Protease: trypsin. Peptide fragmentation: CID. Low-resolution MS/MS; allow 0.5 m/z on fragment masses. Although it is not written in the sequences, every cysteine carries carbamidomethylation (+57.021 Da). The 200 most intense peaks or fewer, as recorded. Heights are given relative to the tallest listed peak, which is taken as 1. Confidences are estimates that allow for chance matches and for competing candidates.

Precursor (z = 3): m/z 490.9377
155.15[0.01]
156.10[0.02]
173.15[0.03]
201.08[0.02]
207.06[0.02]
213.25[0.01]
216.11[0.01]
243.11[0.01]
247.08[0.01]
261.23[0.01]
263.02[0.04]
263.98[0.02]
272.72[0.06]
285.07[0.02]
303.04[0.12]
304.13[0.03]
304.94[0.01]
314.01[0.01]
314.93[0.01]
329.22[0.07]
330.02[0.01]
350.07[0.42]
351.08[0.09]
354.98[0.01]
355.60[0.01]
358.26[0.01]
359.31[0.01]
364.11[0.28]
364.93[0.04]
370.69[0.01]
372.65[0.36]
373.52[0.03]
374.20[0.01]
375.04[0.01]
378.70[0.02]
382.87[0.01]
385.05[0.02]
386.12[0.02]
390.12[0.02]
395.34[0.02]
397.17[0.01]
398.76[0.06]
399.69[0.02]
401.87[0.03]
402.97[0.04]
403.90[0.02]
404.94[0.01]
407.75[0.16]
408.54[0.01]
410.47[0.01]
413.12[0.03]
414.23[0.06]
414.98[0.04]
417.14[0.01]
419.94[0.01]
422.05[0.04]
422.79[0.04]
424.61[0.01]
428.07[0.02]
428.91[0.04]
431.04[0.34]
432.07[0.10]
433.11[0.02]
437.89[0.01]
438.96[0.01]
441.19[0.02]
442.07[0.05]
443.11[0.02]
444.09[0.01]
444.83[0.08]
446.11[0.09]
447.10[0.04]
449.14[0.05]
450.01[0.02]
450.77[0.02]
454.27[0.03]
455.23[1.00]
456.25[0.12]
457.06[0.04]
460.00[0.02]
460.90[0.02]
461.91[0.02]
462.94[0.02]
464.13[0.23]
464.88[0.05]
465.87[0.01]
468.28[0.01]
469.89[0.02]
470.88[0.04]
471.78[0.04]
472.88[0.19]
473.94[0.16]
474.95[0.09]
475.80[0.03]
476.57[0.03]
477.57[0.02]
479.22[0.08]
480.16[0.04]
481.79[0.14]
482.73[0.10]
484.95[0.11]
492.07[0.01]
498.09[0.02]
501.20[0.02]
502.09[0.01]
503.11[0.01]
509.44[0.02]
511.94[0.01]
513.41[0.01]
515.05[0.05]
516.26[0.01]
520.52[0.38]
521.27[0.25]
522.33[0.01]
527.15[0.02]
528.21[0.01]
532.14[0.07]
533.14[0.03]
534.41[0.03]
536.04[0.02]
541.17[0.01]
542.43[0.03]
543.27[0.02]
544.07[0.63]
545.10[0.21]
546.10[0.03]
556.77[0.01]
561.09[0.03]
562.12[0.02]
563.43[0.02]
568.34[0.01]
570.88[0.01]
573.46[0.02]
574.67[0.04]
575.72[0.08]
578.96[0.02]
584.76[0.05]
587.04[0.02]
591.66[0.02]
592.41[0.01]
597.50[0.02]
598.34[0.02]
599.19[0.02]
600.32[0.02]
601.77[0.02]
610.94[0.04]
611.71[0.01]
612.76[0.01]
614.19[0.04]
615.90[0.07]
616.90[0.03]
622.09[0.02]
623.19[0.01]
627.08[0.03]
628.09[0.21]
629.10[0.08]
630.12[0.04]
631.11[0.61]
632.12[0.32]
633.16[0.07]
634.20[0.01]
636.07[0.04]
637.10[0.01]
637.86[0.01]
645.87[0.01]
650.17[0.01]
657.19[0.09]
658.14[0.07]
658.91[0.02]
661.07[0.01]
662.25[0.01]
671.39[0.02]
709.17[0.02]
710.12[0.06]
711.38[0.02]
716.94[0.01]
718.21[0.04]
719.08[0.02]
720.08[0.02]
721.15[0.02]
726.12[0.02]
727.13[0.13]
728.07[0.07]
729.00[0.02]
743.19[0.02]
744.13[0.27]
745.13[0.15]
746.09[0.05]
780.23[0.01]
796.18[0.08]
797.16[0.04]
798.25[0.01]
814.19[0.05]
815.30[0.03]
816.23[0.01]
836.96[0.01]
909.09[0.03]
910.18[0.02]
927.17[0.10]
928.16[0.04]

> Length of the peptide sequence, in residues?
13 residues.

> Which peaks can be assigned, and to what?
y2 (303.04), y3 (431.04), y4 (544.07), y5 (657.19), y6 (744.13), y6^2 (372.65), b5 (515.05), b6 (628.09), b7 (727.13), b8 (814.19), b8^2 (407.75), b9 (927.17), b9^2 (464.13), b10^2 (520.52), b8-H2O (796.18), b9-H2O^2 (455.23), parent-H2O^3 (484.95), y3 M+1 (432.07), y4 M+1 (545.10), b6 M+1 (629.10), b7 M+1 (728.07), y6 M+1 (745.13), b8-H2O M+1 (797.16), b8 M+1 (815.30), b9 M+1 (928.16)

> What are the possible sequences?
LSNAEIVSLLQFH (near certain)

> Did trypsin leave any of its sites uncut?
No site was missed.

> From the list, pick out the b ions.
b5, b6, b7, b8, b9 and b10.

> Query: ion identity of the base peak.
m/z 455.23 is b9-H2O^2: the first 9 residues (LSNAEIVSL), charge 2+ after loss of water.

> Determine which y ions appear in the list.
y2, y3, y4, y5 and y6.